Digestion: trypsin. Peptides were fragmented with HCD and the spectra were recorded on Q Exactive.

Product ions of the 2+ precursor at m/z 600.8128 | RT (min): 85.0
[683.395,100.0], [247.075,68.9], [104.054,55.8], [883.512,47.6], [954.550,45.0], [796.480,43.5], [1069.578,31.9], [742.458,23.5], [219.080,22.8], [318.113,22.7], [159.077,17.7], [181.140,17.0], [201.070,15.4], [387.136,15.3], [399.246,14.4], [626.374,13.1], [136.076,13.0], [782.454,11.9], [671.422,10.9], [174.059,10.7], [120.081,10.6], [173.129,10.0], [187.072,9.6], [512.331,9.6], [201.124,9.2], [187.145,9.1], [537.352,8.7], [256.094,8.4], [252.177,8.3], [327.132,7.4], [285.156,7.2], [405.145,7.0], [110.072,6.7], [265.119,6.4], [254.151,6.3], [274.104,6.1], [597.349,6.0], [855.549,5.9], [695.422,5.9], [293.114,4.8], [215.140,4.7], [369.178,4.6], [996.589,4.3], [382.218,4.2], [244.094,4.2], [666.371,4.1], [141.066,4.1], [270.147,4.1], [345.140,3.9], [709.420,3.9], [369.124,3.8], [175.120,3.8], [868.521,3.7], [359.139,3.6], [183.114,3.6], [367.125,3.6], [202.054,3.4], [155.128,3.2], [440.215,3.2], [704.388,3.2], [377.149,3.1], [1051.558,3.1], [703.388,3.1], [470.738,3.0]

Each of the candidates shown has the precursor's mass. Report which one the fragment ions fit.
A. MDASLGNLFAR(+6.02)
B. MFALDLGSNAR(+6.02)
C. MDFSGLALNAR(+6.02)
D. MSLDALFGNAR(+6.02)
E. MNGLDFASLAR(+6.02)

Candidate A. Matched b and y ions by option: 13 for A, 3 for B, 5 for C, 5 for D and 3 for E.

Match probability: 0.99
Interpreted peaks: [(181.140, "y1+"), (252.177, "y2+"), (399.246, "y3+"), (512.331, "y4+"), (626.374, "y5+"), (683.395, "y6+"), (796.480, "y7+"), (883.512, "y8+"), (954.550, "y9+"), (1069.578, "y10+"), (247.075, "b2+"), (318.113, "b3+"), (405.145, "b4+"), (382.218, "y3-NH3+"), (666.371, "y6-NH3+"), (1051.558, "y10-H2O+"), (387.136, "b4-H2O+"), (219.080, "a2+"), (377.149, "a4+"), (141.066, "int. AS-H2O"), (159.077, "int. AS"), (173.129, "int. SL-CO"), (183.114, "int. SL-H2O"), (187.072, "int. DA"), (201.124, "int. SL"), (256.094, "int. DAS-H2O"), (274.104, "int. DAS"), (285.156, "int. LGN"), (104.054, "imm M"), (120.081, "imm F")]